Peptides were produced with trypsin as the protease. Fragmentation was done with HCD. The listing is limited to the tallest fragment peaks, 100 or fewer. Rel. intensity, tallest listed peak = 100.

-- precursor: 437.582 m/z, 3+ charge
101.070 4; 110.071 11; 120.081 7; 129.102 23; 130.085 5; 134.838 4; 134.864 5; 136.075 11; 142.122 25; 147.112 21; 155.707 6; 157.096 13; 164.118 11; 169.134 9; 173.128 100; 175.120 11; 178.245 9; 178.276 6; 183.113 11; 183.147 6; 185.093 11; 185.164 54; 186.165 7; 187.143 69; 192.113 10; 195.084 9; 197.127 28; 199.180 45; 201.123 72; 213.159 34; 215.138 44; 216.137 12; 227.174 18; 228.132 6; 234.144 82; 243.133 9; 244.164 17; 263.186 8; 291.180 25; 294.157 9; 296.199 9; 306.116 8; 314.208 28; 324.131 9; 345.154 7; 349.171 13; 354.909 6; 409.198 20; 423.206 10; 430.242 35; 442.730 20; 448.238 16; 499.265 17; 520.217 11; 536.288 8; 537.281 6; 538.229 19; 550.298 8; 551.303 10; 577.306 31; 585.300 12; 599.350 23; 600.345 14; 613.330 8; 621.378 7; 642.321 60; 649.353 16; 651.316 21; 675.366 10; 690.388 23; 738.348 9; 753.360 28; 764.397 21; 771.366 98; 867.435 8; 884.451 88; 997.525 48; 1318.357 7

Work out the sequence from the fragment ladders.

Precursor m/z 437.582 at 3+ works out to 1309.724 Da neutral mass.

The y ions, taken from the C-terminus, build up from water plus a proton (19.018):
y1 147.112: +128.094 = K
y2 234.144: +87.032 = S
y3 349.171: +115.027 = D
y4 448.238: +99.067 = V
y5 585.300: +137.062 = H
y6 642.321: +57.021 = G
y7 771.366: +129.045 = E
y8 884.451: +113.085 = L/I
y9 997.525: +113.074 = L/I
Interval from the last y ion to the full peptide (MH+): 313.21 = a gap, not read here

b ladder from the N-terminus, baseline proton = 1.007:
b2 215.138: +214.131 = a gap that could be L/I + T
b3 314.208: +99.070 = V

Combined: [214.131]VLLEGHVDSK. These steps give only the mass of each gap. Leu and Ile weigh the same, so both are written L.

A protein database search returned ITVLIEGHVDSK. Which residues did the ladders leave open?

- IT: calculated 214.132, observed 214.131
Calculated mass 1309.724 Da; observed 1309.724 Da.

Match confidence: firm
Assigned peaks: imm. H (110.071), y1-18 (129.102), y1-17 (130.085), y1 (147.112), TV-28 internal (173.128), TV-18 internal (183.113), VL-28 internal (185.164), a2 (187.143), b2-18 (197.127), LI-28 internal (199.180), TV internal (201.123), VL internal (213.159), b2 (215.138), y2-18 (216.137), LI internal (227.174), y2 (234.144), IE internal (243.133), GHV internal (294.157), b3-18 (296.199), b3 (314.208), EGH internal (324.131), y3 (349.171), y8^2 (442.730), y4 (448.238), y9^2 (499.265), y5 (585.300), y6 (642.321), y7-18 (753.360), y7 (771.366), y8-17 (867.435), y8 (884.451), y9 (997.525)